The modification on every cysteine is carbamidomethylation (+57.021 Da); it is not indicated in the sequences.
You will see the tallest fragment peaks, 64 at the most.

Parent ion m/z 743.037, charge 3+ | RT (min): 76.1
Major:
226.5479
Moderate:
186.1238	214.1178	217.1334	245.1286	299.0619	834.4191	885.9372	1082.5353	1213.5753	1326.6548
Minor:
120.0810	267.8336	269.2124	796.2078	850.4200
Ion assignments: 834.4191 y7, 1082.5353 y9, 1213.5753 y10, 1326.6548 y11, 214.1178 b2, 186.1238 a2, 120.0810 F immonium
Possible sequences:
1. NVPFAGTDVIMFTTAKEEEK [probable, 90%]
Elemental formula: C99H155N23O33S | Calculated monoisotopic mass: 2226.0878 Da | Cleavages seen: 5 of 19 | From protein: Carbohydrate ABC transporter substrate-binding protein, CUT1 family (SAMN02745226_01350, A0A1M7SYG6) | Measured neutral mass: 2226.089 Da | Residues the ladder does not order: N1-V2, P3-V9, F12-T13, T14-K20

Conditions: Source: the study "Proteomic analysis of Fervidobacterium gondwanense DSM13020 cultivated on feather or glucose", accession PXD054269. Taxon: Fervidobacterium gondwanense DSM 13020. Experimental condition: strain: DSM 13020; genome: CP126501. Protease used: trypsin. Spectrometer: Orbitrap Exploris 480.